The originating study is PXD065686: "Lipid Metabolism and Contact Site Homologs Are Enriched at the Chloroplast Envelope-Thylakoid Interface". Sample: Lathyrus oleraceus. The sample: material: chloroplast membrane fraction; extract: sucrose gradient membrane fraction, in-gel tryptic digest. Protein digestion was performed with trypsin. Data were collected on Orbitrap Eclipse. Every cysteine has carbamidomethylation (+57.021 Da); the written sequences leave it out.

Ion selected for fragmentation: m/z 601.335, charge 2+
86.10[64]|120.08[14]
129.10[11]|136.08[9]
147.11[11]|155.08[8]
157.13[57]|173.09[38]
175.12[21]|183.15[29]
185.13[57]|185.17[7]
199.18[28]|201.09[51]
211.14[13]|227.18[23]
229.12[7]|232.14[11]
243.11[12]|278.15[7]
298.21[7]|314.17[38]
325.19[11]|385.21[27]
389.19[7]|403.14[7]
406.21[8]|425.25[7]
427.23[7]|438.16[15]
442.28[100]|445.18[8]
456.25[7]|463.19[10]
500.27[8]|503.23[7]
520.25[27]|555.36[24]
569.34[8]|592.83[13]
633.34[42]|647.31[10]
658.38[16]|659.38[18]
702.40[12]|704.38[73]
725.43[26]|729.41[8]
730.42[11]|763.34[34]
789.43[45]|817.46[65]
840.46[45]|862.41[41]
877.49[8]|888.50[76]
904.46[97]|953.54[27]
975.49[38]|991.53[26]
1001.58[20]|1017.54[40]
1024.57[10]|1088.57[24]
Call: AEIALALNQMK
Reliability: near certain, 99%
Could also be: none
Modifications: none; Chemical formula: C52H92N14O16S; Cleavages seen: 9 of 10; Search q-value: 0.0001; Neutral mass: 1200.655 Da; Residues whose order the peaks leave open: A1-E2
Peak identities:
m/z 888.50: y8
m/z 704.38: y6
m/z 817.46: y7
m/z 86.10: immonium L/I
m/z 201.09: b2
m/z 633.34: y5
m/z 173.09: a2
m/z 314.17: b3
m/z 520.25: y4
m/z 385.21: b4
m/z 1001.58: y9
m/z 147.11: y1
m/z 129.10: y1-H2O
m/z 406.21: y3
m/z 503.23: y4-NH3
m/z 278.15: y2
m/z 389.19: y3-NH3
m/z 298.21: IAL internal
m/z 427.23: ALNQ internal